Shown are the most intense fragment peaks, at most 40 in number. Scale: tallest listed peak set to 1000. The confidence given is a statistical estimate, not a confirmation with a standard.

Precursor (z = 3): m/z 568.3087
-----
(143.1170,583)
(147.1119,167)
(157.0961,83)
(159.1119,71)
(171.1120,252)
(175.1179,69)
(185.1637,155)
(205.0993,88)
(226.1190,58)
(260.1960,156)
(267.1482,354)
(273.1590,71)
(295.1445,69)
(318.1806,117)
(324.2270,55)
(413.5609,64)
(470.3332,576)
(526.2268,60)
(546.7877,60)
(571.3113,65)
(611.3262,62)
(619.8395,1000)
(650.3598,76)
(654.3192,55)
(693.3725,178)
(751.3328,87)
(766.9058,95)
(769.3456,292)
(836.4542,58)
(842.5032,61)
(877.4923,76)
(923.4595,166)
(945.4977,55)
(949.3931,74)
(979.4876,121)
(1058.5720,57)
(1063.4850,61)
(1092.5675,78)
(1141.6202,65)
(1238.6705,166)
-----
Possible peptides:
1. AVFFPGNQEKDPLLK	99%
Calculated mass: 1701.9090 Da
Backbone bonds with an ion: 8 of 14
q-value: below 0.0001
Protein's organism: Homo sapiens
Observed mass: 1701.904 Da
Matched peaks:
* 147.11 = y1
* 260.20 = y2
* 470.33 = y4
* 842.50 = y7
* 1141.62 = y10
* 571.31 = y10(2+)
* 1238.67 = y11
* 619.84 = y11(2+)
* 693.37 = y12(2+)
* 766.91 = y13(2+)
* 171.11 = b2
* 318.18 = b3
* 611.33 = y11-NH3(2+)
* 143.12 = a2
* 267.15 = internal FF-CO
* 295.14 = internal FF
* 324.23 = internal PLL
* 526.23 = internal PGNQE
* 654.32 = internal PGNQEK

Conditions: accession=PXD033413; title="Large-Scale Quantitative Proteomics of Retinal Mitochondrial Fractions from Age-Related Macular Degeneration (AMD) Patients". The sample under study is from Homo sapiens. Proteolysis was carried out with trypsin. The instrument was Orbitrap Fusion Lumos.